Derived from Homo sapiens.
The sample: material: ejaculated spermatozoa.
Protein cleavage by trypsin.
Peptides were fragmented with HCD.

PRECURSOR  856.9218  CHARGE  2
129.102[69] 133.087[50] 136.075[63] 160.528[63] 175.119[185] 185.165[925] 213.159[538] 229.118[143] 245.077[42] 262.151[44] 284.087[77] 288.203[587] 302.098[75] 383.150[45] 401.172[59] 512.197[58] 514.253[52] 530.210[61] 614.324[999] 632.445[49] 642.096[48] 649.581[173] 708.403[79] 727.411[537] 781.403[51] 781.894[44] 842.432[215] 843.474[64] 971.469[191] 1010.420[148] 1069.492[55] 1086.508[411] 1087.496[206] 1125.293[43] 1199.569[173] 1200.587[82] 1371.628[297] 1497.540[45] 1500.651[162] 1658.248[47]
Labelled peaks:
- y1 +R, 175.119
- y2 +L, 288.203
- y5 +PND, 614.324
- y6 +L, 727.411
- y7 +D, 842.432
- y8 +E, 971.469
- y9 +D, 1086.508
- y10 +L, 1199.569
- y12 +GD, 1371.628
- y13 +E, 1500.651
- b2 +IV, 213.159
- b5 +EGD, 514.253
- y9-NH3, 1069.492
- a2, 185.165
- int(VE), 229.118
- int(DE), 245.077
- int(EGD-H2O), 284.087
- int(EGD), 302.098
Assignment: IVEGDLDEDLPNDLR
Reliability: near certain, 99%
Other contenders: none close
Modifications: none; Monoisotopic mass: 1711.8265 Da; Precursor error: +1.5 ppm; Protein: Dynein regulatory complex subunit 3 (DRC3, Q9H069); Residues the ladder does not order: I1-V2, G4-D5, P11-D13